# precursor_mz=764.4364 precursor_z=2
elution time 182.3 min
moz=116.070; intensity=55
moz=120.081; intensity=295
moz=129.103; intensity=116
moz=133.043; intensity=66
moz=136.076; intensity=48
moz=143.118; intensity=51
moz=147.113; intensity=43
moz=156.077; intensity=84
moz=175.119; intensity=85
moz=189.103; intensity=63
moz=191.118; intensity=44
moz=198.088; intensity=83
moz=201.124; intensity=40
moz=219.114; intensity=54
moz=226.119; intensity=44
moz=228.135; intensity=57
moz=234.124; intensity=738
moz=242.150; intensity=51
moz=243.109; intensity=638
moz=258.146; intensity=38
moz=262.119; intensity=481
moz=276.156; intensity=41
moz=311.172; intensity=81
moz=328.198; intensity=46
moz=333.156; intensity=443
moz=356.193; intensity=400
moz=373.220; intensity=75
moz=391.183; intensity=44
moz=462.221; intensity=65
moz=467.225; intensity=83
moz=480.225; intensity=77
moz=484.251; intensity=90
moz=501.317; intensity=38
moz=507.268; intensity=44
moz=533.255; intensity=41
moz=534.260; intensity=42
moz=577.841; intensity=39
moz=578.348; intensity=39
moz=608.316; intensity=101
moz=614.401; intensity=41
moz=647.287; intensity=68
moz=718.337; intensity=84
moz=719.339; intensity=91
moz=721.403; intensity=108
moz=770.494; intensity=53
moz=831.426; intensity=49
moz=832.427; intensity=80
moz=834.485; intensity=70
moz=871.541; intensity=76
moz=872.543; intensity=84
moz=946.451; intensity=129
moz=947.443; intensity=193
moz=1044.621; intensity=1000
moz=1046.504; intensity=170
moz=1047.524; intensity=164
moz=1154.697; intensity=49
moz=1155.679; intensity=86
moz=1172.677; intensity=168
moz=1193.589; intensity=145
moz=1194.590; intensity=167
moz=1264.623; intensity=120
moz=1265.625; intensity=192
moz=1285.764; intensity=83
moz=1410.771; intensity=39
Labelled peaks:
ion	m/z
y1 +R	175.119
y4 +GFQ	507.268
y5 +T	608.316
y6 +I	721.403
y7 +L	834.485
y9 +PL	1044.621
y10 +Q	1172.677
y11 +L	1285.764
b2 +[+57.0215]-AN	243.109
b3 +L	356.193
b4 +Q	484.251
y10-H2O++	577.841
b4-NH3	467.225
a3	328.198
internal GFQ	333.156
immonium F	120.081
y10-H2O++ 13C	578.348
Sequence: [+57.0215]-ANLQPLLITGFQR
Certainty: 70%
Precursor neutral mass: 1526.858 Da

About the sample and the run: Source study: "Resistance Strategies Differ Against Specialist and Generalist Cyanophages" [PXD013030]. Experimental condition: organism: Synechococcus; treatment: cyanophage infection. Digested with trypsin. Measured on Q Exactive (HCD).